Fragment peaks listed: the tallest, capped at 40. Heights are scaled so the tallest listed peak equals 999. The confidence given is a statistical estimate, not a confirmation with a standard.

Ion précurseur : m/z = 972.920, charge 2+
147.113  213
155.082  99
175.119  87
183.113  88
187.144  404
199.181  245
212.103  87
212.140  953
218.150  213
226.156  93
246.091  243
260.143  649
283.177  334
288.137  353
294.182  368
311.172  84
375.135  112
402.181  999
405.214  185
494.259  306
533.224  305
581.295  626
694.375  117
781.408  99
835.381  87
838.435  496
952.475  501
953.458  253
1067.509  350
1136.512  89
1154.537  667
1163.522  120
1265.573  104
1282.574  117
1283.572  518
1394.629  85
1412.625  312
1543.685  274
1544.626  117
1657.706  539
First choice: [Acetyl]-VMNM[Oxidation]EESNNGSLSAEFK
P(correct): 0.65
Alternative assignments: [Acetyl]-VM[Oxidation]NMEESNNGSLSAEFK, 0.30
Neutral mass: 1943.825 Da
Peak annotations for the first candidate:
* 147.113 = y1
* 294.182 = y2
* 405.214 = y3-H2O
* 494.259 = y4
* 581.295 = y5
* 694.375 = y6
* 781.408 = y7
* 838.435 = y8
* 952.475 = y9
* 1136.512 = y11-NH3
* 1265.573 = y12-NH3
* 1282.574 = y12
* 1394.629 = y13-NH3

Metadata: The specimen is from Homo sapiens. Which instrument? Q Exactive.